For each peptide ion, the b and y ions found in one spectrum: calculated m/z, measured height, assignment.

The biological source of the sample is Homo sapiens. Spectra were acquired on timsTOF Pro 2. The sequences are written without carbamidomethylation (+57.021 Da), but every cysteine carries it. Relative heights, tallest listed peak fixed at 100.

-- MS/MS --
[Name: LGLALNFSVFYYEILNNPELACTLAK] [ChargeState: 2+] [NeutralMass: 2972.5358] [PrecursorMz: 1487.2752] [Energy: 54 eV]
|m/z|Intensität|Zuordnung|
|:-:|:-:|:-:|
|592.312|82|y5|
|663.349|52|y6|
|729.429|14|b7|
|776.433|65|y7|
|905.476|100|y8|
|915.530|42|b9|
|1002.529|37|y9|
|1230.615|54|y11|
|1343.699|18|y12|
|1456.783|62|y13|
|1585.825|17|y14|
|1630.852|17|b14|

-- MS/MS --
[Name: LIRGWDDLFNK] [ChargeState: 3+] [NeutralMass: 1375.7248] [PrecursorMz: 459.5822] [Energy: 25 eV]
|m/z|Intensität|Zuordnung|
|:-:|:-:|:-:|
|313.692|91|b5^2|
|376.185|58|y6^2|
|408.224|100|y3|
|428.719|67|b7^2|
|440.298|87|b4|
|521.308|10|y4|
|575.786|84|y9^2|
|615.817|23|b10^2|
|626.377|32|b5|
|632.328|29|y10^2|
|636.335|78|y5|
|751.362|30|y6|
|856.431|46|b7|
|969.515|22|b8|
|994.463|63|y8|

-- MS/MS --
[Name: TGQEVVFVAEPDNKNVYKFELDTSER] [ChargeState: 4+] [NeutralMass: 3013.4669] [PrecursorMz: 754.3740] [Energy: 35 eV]
|m/z|Intensität|Zuordnung|
|:-:|:-:|:-:|
|287.135|52|b3|
|416.178|30|b4|
|492.241|78|y4|
|515.246|57|b5|
|607.268|13|y5|
|614.314|48|b6|
|644.314|35|y10^2|
|720.352|94|y6|
|757.878|38|b14^2|
|761.383|30|b7|
|849.395|13|y7|
|860.451|47|b8|
|871.939|30|y14^2|
|929.453|64|y15^2|
|977.979|68|y16^2|
|996.463|30|y8|
|1042.500|68|y17^2|
|1078.019|100|y18^2|
|1083.547|30|b19^2|
|1127.553|66|y19^2|
|1201.087|48|y20^2|
|1287.622|18|y10|

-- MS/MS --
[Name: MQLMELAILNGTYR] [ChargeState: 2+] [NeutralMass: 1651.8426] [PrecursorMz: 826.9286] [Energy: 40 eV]
|m/z|Intensität|Zuordnung|
|:-:|:-:|:-:|
|260.106|80|b2|
|338.182|19|y2|
|373.190|97|b3|
|496.251|19|y4|
|504.231|98|b4|
|610.294|76|y5|
|633.273|63|b5|
|723.378|73|y6|
|746.358|54|b6|
|836.462|100|y7|
|907.500|75|y8|
|1020.584|100|y9|
|1149.626|51|y10|
|1157.606|39|b10|
|1280.667|64|y11|
|1393.751|85|y12|

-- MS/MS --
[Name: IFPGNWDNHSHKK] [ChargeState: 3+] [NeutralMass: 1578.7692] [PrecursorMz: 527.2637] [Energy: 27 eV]
|m/z|Intensität|Zuordnung|
|:-:|:-:|:-:|
|275.208|50|y2|
|375.704|11|y6^2|
|499.299|10|y4|
|611.789|20|y10^2|
|660.316|100|y11^2|
|733.850|8|y12^2|
|750.401|30|y6|
|865.427|8|y7|
|1222.571|22|y10|

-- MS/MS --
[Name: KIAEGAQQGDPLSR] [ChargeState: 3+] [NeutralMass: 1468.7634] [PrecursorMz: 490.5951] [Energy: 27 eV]
|m/z|Intensität|Zuordnung|
|:-:|:-:|:-:|
|236.648|16|y4^2|
|262.151|12|y2|
|313.223|17|b3|
|375.235|30|y3|
|442.266|40|b4|
|472.288|100|y4|
|499.287|39|b5|
|570.325|33|b6|
|587.315|30|y5|
|644.336|56|y6|
|698.383|29|b7|
|772.395|16|y7|
|998.490|17|b10|

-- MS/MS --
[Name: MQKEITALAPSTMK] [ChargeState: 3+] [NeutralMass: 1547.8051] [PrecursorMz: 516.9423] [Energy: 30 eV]
|m/z|Intensität|Zuordnung|
|:-:|:-:|:-:|
|278.153|57|y2|
|282.147|26|y5^2|
|379.201|22|y3|
|388.201|21|b3|
|401.710|37|b7^2|
|458.252|20|b8^2|
|460.250|18|y9^2|
|466.233|26|y4|
|516.792|18|y10^2|
|517.244|6|b4|
|563.286|100|y5|
|630.328|27|b5|
|634.323|56|y6|
|636.337|16|b12^2|
|731.376|31|b6|
|747.407|56|y7|
|802.413|25|b7|
|818.444|23|y8|
|919.492|6|y9|

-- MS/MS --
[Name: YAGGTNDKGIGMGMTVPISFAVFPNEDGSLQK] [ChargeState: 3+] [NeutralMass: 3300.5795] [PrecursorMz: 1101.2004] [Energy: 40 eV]
|m/z|Intensität|Zuordnung|
|:-:|:-:|:-:|
|567.775|88|y10^2|
|652.828|36|y12^2|
|679.268|49|b7|
|727.824|93|b15^2|
|769.878|70|y14^2|
|776.378|86|y7|
|777.358|100|b16^2|
|807.363|13|b8|
|874.946|28|y16^2|
|890.421|28|y8|
|924.481|84|y17^2|
|925.942|58|b19^2|
|987.474|26|y9|
|999.477|84|b20^2|
|1034.490|64|b11|
|1034.995|32|b21^2|
|1084.529|33|b22^2|
|1134.543|75|y10|
|1134.556|53|y21^2|
|1158.064|53|b23^2|
|1165.531|16|b12|
|1233.611|74|y11|
|1304.648|51|y12|
|1457.673|41|b29^2|
|1538.749|51|y14|
|1553.709|63|b16|
|1569.765|14|y31^2|
|1578.244|18|b31^2|

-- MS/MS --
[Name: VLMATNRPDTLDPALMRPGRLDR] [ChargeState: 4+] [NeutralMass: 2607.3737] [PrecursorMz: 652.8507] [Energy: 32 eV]
|m/z|Intensität|Zuordnung|
|:-:|:-:|:-:|
|213.160|20|b2|
|344.200|25|b3|
|357.206|12|y6^2|
|403.230|11|y3|
|415.237|4|b4|
|516.285|4|b5|
|557.319|38|y9^2|
|559.331|20|y4|
|592.838|39|y10^2|
|630.328|20|b6|
|641.364|100|y11^2|
|713.405|9|y6|
|748.382|12|b14^2|
|786.429|4|b7|
|805.943|12|y14^2|
|863.457|31|y15^2|
|948.495|16|b17^2|
|990.034|16|y17^2|
|998.509|31|b9|
|1025.532|9|b19^2|
|1047.055|10|y18^2|
|1103.583|8|b20^2|
|1327.667|22|b12|

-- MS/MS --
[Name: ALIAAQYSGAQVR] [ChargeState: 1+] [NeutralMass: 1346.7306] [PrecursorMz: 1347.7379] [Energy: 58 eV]
|m/z|Intensität|Zuordnung|
|:-:|:-:|:-:|
|369.250|96|b4|
|568.345|52|b6|
|731.409|18|b7|
|908.458|21|y8|
|946.499|100|b10|
|1173.626|21|b12|

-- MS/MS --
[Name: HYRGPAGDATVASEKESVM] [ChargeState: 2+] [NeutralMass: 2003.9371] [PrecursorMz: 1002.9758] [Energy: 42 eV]
|m/z|Intensität|Zuordnung|
|:-:|:-:|:-:|
|593.296|100|y5|
|682.342|51|b6|
|809.371|29|y7|
|854.390|71|b8|
|1151.561|35|y11|
|1266.588|65|y12|
|1548.721|25|y16|

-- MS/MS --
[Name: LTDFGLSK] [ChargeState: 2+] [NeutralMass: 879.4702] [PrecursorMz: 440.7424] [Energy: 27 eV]
|m/z|Intensität|Zuordnung|
|:-:|:-:|:-:|
|234.145|100|y2|
|347.229|10|y3|
|404.250|87|y4|
|551.319|51|y5|
|666.346|10|y6|
|767.393|44|y7|

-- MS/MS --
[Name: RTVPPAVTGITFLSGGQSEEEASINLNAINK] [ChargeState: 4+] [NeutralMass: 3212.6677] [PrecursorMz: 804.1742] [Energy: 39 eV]
|m/z|Intensität|Zuordnung|
|:-:|:-:|:-:|
|261.156|25|y2|
|276.169|71|b5^2|
|411.745|57|b8^2|
|440.256|58|b9^2|
|559.320|100|y5|
|622.367|34|b6|
|720.914|29|b14^2|
|721.436|23|b7|
|786.447|26|y7|
|822.483|14|b8|
|879.505|66|b9|
|899.531|30|y8|
|986.563|62|y9|
|1057.600|28|y10|
|1093.636|32|b11|
|1240.705|24|b12|
|1315.685|61|y12|

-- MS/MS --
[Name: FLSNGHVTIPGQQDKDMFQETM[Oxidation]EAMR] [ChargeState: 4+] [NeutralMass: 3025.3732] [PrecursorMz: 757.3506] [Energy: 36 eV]
|m/z|Intensität|Zuordnung|
|:-:|:-:|:-:|
|261.160|41|b2|
|306.159|30|y2|
|327.141|40|y5^2|
|377.197|38|y3|
|377.665|100|y6^2|
|506.215|71|y8^2|
|506.239|43|y4|
|579.750|31|y9^2|
|626.328|42|b12^2|
|653.275|33|y5|
|656.315|20|b6|
|754.322|18|y6|
|755.383|60|b7|
|824.344|8|y13^2|
|856.431|72|b8|
|883.365|37|y7|
|888.373|22|y14^2|
|934.952|29|b17^2|
|969.515|48|b9|
|980.914|33|y16^2|
|1011.423|50|y8|
|1029.440|17|y17^2|
|1072.515|42|b19^2|
|1123.589|24|b11|
|1136.506|23|y19^2|
|1158.492|36|y9|
|1186.040|46|y20^2|
|1379.707|19|b13|
|1404.559|8|y11|